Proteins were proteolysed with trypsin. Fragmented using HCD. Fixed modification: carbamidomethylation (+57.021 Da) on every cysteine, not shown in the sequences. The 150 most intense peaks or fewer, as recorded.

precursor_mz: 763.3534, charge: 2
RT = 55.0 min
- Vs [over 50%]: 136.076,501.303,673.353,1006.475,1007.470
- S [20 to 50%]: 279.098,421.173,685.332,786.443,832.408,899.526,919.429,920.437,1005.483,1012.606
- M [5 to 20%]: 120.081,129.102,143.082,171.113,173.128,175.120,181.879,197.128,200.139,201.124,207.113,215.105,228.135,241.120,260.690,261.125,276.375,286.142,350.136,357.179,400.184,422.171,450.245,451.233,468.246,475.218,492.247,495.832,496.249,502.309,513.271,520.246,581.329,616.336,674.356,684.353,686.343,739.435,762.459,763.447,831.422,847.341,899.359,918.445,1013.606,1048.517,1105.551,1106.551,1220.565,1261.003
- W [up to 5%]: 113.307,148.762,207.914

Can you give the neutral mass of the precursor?
(m/z − 1.00728) × 2 = 1524.692 Da.

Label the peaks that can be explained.
120.081,F immonium
136.076,Y immonium
143.082,b2
175.120,y1
350.136,internal AYD
421.173,b4
451.233,y3
492.247,a5
520.246,b5
685.332,y5
832.408,y6
919.429,y7
920.437,y7 isotope
1006.475,y8
1007.470,y8 isotope
1105.551,y9
1106.551,y9 isotope
1220.565,y10

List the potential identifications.
AAYDVSSFSFFQ(+0.98)R
Reliability: 99%

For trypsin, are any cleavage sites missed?
Zero missed sites.

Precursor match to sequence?
Computed m/z 763.3515, giving +2.4 ppm error.

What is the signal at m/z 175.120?
The m/z 175.120 peak is y1, meaning the last residue (R), charge 1+.